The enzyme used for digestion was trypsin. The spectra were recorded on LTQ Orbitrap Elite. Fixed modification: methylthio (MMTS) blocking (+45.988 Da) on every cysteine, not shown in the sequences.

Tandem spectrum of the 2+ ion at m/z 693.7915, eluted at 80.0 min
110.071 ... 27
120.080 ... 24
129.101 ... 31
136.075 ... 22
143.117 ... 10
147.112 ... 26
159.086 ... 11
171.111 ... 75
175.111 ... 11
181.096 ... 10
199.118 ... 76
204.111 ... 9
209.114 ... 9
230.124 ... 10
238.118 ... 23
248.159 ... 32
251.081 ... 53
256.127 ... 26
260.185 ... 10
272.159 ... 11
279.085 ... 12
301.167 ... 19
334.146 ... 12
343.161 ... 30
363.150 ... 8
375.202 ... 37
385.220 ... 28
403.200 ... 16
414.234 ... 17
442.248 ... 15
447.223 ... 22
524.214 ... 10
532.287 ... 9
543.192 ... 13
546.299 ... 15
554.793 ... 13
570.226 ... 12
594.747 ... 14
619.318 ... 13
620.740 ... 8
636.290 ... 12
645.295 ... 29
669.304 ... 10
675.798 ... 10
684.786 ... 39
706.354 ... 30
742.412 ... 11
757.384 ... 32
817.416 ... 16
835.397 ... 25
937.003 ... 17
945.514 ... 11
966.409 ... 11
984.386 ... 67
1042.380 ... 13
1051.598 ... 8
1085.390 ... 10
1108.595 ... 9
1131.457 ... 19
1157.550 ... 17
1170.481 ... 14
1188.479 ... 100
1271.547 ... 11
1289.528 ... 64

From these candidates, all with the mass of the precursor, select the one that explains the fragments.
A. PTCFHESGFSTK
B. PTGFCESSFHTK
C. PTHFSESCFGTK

Candidate B: PTGFCESSFHTK.

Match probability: 99%
Explained peaks: y1+ 147.11 | y2+ 248.16 | y3+ 385.22 | y4+ 532.29 | y5+ 619.32 | y6+ 706.35 | y7+ 835.40 | y8+ 984.39 | y9+ 1131.46 | y10+ 1188.48 | y10++ 594.75 | y11+ 1289.53 | b3+ 256.13 | b4+ 403.20 | b10++ 570.23 | b11++ 620.74 | y1-H2O+ 129.10 | y10-H2O+ 1170.48 | b2-H2O+ 181.10 | b3-H2O+ 238.12 | a2+ 171.11 | a4+ 375.20 | parent-H2O++ 684.79 | Imm-H 110.07 | Imm-F 120.08